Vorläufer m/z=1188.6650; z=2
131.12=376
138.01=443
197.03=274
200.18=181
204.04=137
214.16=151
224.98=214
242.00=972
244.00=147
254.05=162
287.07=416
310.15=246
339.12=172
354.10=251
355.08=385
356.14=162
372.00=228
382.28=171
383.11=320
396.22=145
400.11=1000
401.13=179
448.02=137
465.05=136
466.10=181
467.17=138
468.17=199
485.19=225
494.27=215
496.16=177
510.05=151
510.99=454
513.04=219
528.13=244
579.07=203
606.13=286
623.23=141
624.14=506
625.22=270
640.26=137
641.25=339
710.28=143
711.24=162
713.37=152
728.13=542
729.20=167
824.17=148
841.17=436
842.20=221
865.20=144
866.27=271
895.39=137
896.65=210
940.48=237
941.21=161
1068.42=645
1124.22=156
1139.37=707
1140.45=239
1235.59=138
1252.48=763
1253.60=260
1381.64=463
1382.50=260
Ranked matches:
- LQLN(deam)GNLQLELAQVLAQERPK - 0.55
- LQLNGN(deam)LQLELAQVLAQERPK - 0.30
Species: Homo sapiens
Neutral mass: 2375.315 Da
Fragment ions, assuming the first: 400.11: y3; 242.00: b2; 1252.48: y11; 1139.37: y10; 1068.42: y9; 728.13: y6; 624.14: b6-NH3; 1381.64: y12; 841.17: y7; 355.08: b3; 641.25: b6; 383.11: y3-NH3; 625.22: b6-NH3 iso1; 1253.60: y11 iso1; 1382.50: y12 iso1; 1140.45: y10 iso1; 940.48: y8; 842.20: y7 iso1; 224.98: b2-NH3; 401.13: y3 iso1; 729.20: y6 iso1; 711.24: y6-NH3; 214.16: a2; 510.05: b5-NH3; 244.00: y2; 865.20: b8-NH3; 710.28: y6-H2O; 623.23: b6-H2O; 1235.59: y11-NH3; 640.26: y5-NH3

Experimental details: The sample is from Homo sapiens. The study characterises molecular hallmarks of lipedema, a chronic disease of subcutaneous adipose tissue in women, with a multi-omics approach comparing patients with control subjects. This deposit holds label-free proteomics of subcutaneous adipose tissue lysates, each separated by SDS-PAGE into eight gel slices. Recorded for this sample: run type: fraction series; material: subcutaneous adipose tissue; fraction: gel slice 1. Digestion was done with trypsin. Spectrometer: Orbitrap Fusion Lumos. The fragment scans are low resolution (about ±0.5 m/z).